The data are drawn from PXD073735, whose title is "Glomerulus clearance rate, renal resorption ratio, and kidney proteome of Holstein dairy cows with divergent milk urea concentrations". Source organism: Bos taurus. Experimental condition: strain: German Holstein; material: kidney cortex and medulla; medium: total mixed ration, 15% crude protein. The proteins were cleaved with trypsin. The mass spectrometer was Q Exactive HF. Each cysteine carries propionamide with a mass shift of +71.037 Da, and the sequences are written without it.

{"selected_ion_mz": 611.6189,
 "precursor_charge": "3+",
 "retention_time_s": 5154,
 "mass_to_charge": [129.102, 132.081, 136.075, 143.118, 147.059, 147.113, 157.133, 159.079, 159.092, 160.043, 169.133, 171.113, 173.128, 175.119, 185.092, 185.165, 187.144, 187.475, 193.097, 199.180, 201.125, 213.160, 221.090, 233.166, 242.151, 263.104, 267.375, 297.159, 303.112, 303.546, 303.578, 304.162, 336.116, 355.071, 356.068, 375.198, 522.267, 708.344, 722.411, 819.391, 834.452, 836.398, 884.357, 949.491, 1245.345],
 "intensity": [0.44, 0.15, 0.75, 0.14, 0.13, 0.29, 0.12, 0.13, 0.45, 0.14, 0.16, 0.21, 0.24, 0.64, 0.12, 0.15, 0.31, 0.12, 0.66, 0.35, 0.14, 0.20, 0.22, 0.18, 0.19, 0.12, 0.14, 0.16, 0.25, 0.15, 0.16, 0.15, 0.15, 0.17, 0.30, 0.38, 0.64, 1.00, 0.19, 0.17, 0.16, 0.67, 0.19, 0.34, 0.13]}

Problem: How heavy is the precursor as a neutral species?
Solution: The calculation (m/z − 1.00728) × 3 returns 1831.835 Da.

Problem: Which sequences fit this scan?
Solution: GYDFCQVLQWFAER
Probability: 0.99
Also possible: n/a

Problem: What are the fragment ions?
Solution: y5 = 708.344 | imm(Y) = 136.075 | y6 = 836.398 | a2 = 193.097 | y4 = 522.267 | y1 = 175.119 | imm(W) = 159.092 | y3 = 375.198 | y7 = 949.491 | internal-CQ = 303.112 | b2 = 221.090 | internal-VL = 213.160 | internal-LQ = 242.151 | b7 = 884.357 | y6-NH3 = 819.391 | internal-VL-CO = 185.165 | y2 = 304.162 | b3 = 336.116 | internal-DF = 263.104